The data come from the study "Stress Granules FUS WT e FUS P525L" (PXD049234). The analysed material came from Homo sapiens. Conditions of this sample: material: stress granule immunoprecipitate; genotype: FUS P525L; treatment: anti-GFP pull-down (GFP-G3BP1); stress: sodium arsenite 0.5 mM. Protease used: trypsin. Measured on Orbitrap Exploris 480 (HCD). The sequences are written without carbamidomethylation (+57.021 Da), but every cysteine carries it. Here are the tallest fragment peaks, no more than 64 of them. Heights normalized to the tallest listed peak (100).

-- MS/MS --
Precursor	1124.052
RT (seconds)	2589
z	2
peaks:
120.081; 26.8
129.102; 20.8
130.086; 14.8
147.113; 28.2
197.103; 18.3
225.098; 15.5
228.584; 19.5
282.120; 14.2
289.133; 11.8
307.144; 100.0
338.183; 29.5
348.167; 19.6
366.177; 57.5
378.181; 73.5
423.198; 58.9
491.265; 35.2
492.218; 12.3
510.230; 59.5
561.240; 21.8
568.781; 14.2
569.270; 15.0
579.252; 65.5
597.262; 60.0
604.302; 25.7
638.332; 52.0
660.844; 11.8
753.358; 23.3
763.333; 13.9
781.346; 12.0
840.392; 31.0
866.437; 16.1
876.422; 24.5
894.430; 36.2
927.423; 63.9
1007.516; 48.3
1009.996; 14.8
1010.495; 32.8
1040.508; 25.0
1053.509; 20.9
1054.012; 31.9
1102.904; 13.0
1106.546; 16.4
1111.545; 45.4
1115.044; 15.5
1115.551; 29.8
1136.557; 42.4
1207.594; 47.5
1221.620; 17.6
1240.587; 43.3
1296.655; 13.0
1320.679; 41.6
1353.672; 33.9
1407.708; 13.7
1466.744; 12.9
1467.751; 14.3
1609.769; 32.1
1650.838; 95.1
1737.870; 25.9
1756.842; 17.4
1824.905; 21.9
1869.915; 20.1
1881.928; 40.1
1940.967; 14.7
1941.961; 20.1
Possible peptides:
* [+42.0106]-VSHGSSPSLLEALSSDFLACK (very high, 99%)
PTMs: acetylation on the N-terminus
Theoretical neutral mass: 2246.0889 Da
Explained intensity: 95%
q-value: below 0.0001
Protein match: E3 ubiquitin-protein ligase TRIM56 (TRIM56, Q9BRZ2)
Protein's organism: Homo sapiens
Measured neutral mass: 2246.089 Da
Residues whose order the peaks leave open: P7-S8
Interpreted peaks:
120.081: imm. F
129.102: y1-H2O
130.086: y1-NH3
147.113: y1
197.103: int. SH-CO
225.098: int. SH
282.120: int. SHG
289.133: y2-H2O
307.144: y2
338.183: a3
348.167: b3-H2O
366.177: b3
378.181: y3
423.198: b4
491.265: y4
492.218: b5-H2O
510.230: b5
568.781: b11(2+)
569.270: a6
579.252: b6-H2O
597.262: b6
604.302: b12(2+)
638.332: y5
660.844: b13(2+)
753.358: y6
763.333: b8-H2O
781.346: b8
840.392: y7
866.437: a9
876.422: b9-H2O
894.430: b9
927.423: y8
1007.516: b10
1009.996: y19(2+)
1010.495: y19(2+) iso1
1040.508: y9
1053.509: y20(2+)
1054.012: y20(2+) iso1
1111.545: y10
1115.044: p-H2O(2+)
1115.551: p-H2O(2+) iso1
1136.557: b11
1207.594: b12
1240.587: y11
1320.679: b13
1353.672: y12
1407.708: b14
1466.744: y13
1467.751: y13 iso1
1609.769: b16
1650.838: y15
1737.870: y16
1756.842: b17
1824.905: y17
1869.915: b18
1881.928: y18
1940.967: b19
1941.961: b19 iso1